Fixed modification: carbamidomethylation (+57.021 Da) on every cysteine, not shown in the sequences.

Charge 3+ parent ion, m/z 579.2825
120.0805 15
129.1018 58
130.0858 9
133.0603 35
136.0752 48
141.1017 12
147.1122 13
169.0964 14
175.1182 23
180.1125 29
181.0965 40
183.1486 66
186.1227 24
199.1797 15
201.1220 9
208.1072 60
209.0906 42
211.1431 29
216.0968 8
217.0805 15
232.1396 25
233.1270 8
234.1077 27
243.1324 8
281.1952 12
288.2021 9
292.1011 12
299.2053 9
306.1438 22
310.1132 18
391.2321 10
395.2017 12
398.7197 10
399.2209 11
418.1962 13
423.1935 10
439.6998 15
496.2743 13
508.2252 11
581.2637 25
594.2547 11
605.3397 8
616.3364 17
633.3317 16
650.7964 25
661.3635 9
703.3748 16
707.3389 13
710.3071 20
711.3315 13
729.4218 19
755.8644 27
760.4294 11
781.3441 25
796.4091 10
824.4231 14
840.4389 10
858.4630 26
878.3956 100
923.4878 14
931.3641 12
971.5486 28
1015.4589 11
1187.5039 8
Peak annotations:
878.3956: y8
183.1486: int. PL-CO
208.1072: b2-H2O
136.0752: immonium Y
209.0906: b2-NH3
181.0965: y3++
211.1431: int. PL
755.8644: y14++
232.1396: y2
650.7964: y12++
781.3441: y7
581.2637: y5
175.1182: y1
306.1438: b3-NH3
710.3071: y6
310.1132: int. GDH
703.3748: b7-H2O
633.3317: int. PLLGDH
439.6998: y8++
169.0964: int. PA
707.3389: y13++
496.2743: int. PLLGD
141.1017: int. PA-CO
594.2547: y11++
399.2209: int. LLGD
1015.4589: y9
423.1935: int. LGDH
840.4389: b8-H2O
1187.5039: y11
Proposed sequence: QPPLLGDHPAEYGEGR
Reliability: high
PTMs: none
Molecular formula: C76H114N22O25
Explained intensity: 58%
Protein's organism: Mus musculus
Neutral mass: 1734.826 Da

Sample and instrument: The sample comes from Mus musculus. Sample conditions: material: male germ cells; fraction: fraction 1. Peptides were generated by digestion with trypsin. The spectra come from Q Exactive HF, and fragmentation was by HCD.